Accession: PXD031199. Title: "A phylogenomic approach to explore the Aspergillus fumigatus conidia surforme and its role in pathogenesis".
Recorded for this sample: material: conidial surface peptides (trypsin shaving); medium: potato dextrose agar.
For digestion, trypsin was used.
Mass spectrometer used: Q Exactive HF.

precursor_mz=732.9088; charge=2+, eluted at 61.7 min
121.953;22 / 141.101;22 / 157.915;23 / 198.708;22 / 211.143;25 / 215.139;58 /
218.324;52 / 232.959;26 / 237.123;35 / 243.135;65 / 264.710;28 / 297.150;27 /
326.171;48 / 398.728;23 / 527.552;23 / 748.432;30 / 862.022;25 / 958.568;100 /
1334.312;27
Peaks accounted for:
ion	m/z
y6	748.432
y8 +PL	958.568
b2 +IE	243.135
b3-H2O	326.171
a2	215.139
int PL	211.143
Likeliest peptide: IETYPLFLEAIR
P(correct): 0.90
Modified residues: none | Elemental formula: C70H109N15O19 | Precursor error: +0.4 ppm | Bonds covered: 3 of 11 | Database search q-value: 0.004 | Cleavage: one end was not made by the enzyme